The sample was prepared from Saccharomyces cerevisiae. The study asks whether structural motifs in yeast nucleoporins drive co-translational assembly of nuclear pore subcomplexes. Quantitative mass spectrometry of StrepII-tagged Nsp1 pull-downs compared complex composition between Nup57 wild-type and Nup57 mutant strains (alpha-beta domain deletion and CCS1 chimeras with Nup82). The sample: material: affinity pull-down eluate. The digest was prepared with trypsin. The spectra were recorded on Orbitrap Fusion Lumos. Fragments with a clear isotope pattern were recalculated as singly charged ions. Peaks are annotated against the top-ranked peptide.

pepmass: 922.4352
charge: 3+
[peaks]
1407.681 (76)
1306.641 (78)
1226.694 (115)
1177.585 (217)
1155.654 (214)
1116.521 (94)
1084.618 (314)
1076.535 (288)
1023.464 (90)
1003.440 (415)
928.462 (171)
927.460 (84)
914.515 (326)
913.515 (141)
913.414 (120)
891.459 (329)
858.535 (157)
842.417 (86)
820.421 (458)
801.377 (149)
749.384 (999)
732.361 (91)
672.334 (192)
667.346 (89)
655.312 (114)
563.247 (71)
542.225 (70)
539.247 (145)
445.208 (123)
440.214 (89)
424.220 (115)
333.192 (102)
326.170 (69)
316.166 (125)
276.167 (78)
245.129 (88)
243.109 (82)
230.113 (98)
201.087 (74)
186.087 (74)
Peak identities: 424.22 y3, 539.25 y4, 749.38 y6, 820.42 y7, 891.46 y8, 1076.54 y10, 1177.59 y11, 1306.64 y12, 1407.68 y13, 245.13 b2, 316.17 b3, 445.21 b4, 672.33 b6, 801.38 b7, 1003.44 b9, 1116.52 b10, 732.36 y6-NH3, 542.23 b5-NH3, 655.31 b6-NH3, 186.09 int(GQ), 201.09 int(AE), 230.11 int(QT), 243.11 int(NQ), 326.17 int(PID), 440.21 int(PIDN)
Proposed sequence: PFAENLESDINQTETGQAAPIDNYK
Certainty: very strong
Modifications: none; Calculated mass: 2764.2828 Da; Backbone bonds with an ion: 16 of 24; Source protein: mRNA-capping enzyme subunit beta (CET1, O13297); Protein positions: 42-66; Species: Saccharomyces cerevisiae; Neutral mass: 2764.284 Da; Order taken from the database: P1-F2, N5-L6, S8-D9, N11-Q12, G16-Q17, P20-I21, N23-K25